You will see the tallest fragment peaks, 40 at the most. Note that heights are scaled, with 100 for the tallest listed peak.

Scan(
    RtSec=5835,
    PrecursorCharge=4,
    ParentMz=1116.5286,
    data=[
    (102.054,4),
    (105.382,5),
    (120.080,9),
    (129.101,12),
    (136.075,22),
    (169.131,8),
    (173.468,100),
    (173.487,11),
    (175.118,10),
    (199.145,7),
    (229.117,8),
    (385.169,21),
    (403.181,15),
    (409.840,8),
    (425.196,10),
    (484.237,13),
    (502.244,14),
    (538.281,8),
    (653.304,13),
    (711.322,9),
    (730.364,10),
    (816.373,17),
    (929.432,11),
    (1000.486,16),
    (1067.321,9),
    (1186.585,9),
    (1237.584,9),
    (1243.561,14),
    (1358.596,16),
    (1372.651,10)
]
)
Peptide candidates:
#1 VSDTVVEPYNATLSVHQLVENTDETYSIDNEALYDICFR | highly likely, 90%
Formula: C195H296N48O70S
Precursor error: +1.2 ppm
Taxon: Homo sapiens
Order not shown by the fragments: V1-T4, V6-E7, P8-I28, N30-E31, C37-F38
Ion assignments: {"136.075": "Imm-Y", "385.169": "b4-H2O", "816.373": "y6", "1358.596": "y11", "1000.486": "y8", "403.181": "b4", "502.244": "b5", "1243.561": "y10", "653.304": "y5", "484.237": "b5-H2O", "929.432": "y7", "730.364": "b7", "175.118": "y1", "1372.651": "b13-NH3", "425.196": "y3", "120.080": "Imm-F", "229.117": "VE internal", "538.281": "y4", "199.145": "VV internal", "102.054": "Imm-E"}

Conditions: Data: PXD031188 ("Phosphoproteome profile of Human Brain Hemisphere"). Organism of origin: Homo sapiens. Experimental condition: material: brain, frontal cortex; hemisphere: right; extract: TiO2 phosphopeptide enrichment. For digestion, trypsin was used. Data were collected with HCD fragmentation on Orbitrap Fusion.